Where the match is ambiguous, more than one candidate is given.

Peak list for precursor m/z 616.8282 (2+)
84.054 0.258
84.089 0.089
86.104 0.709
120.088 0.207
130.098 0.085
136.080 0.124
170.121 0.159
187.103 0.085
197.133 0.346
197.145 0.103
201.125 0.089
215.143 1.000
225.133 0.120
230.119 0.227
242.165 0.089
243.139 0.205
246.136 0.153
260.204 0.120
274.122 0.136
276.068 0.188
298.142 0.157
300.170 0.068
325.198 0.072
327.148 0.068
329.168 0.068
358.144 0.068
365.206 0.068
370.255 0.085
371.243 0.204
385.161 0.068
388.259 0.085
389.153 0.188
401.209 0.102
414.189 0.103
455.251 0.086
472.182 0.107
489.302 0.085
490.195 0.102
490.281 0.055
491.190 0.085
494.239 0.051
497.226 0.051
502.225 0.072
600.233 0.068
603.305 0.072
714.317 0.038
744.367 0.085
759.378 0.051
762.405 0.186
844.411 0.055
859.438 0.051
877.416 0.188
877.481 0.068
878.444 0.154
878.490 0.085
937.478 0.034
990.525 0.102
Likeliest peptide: ELIDC[Carbamidomethyl]LTQLK
Match probability: 0.99
Mods: carbamidomethylation on C5 | Chemical formula: C53H93N13O18S | Monoisotopic mass: 1231.6482 Da | Matched intensity: 33% | Order not fixed by the main ion series: E1-L2, C5-L6, L9-K10
Annotated peaks:
84.054 0.258 = ?
84.089 0.089 = ?
86.104 0.709 = ?
120.088 0.207 = ?
130.098 0.085 = ?
136.080 0.124 = ?
170.121 0.159 = ?
187.103 0.085 = ?
197.133 0.346 = ?
197.145 0.103 = ?
201.125 0.089 = ?
215.143 1.000 = a2
225.133 0.120 = ?
230.119 0.227 = ?
242.165 0.089 = ?
243.139 0.205 = b2
246.136 0.153 = ?
260.204 0.120 = y2
274.122 0.136 = ?
276.068 0.188 = ?
298.142 0.157 = ?
300.170 0.068 = ?
325.198 0.072 = ?
327.148 0.068 = ?
329.168 0.068 = ?
358.144 0.068 = ?
365.206 0.068 = ?
370.255 0.085 = ?
371.243 0.204 = y3-NH3
385.161 0.068 = ?
388.259 0.085 = y3
389.153 0.188 = internal-IDC[Carbamidomethyl]
401.209 0.102 = ?
414.189 0.103 = ?
455.251 0.086 = ?
472.182 0.107 = ?
489.302 0.085 = y4
490.195 0.102 = internal-DC[Carbamidomethyl]LT
490.281 0.055 = ?
491.190 0.085 = ?
494.239 0.051 = ?
497.226 0.051 = ?
502.225 0.072 = ?
600.233 0.068 = ?
603.305 0.072 = ?
714.317 0.038 = ?
744.367 0.085 = b6
759.378 0.051 = ?
762.405 0.186 = y6
844.411 0.055 = ?
859.438 0.051 = y7-H2O
877.416 0.188 = y7
877.481 0.068 = ?
878.444 0.154 = ?
878.490 0.085 = ?
937.478 0.034 = ?
990.525 0.102 = y8

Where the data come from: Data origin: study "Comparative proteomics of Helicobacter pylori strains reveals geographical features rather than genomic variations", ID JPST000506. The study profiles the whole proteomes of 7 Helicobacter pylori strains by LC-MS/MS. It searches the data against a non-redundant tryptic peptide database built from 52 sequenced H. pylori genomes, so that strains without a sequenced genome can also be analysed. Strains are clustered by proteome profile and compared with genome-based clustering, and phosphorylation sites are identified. Sample details: organism: Helicobacter pylori. Proteolysis was carried out with trypsin.